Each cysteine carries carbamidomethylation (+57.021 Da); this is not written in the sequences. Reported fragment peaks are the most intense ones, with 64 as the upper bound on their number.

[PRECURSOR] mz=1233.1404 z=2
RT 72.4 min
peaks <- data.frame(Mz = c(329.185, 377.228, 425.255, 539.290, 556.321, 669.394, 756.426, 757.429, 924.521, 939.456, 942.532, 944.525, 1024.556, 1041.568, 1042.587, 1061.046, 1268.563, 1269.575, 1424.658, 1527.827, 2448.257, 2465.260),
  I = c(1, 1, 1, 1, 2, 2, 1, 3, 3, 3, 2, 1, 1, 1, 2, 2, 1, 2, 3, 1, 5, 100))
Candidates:
#1 AGSIINISSVVGVSGNAGQTNYAASK [90%]
Modified residues: none; Chemical formula: C104H173N31O38; Bond coverage: 8 of 25; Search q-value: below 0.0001; Neutral mass: 2464.266 Da
Peak assignments:
329.185,b4
539.290,y5
669.394,b7
756.426,b8
924.521,b10-H2O
939.456,y9
942.532,b10
1024.556,b11-NH3
1268.563,y13
1269.575,y13 iso1
1424.658,y15
2465.260,precursor

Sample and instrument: Organism of origin: Flavobacterium johnsoniae. Sample details: medium: CYE medium. The protease used was trypsin. Acquisition instrument: timsTOF Pro.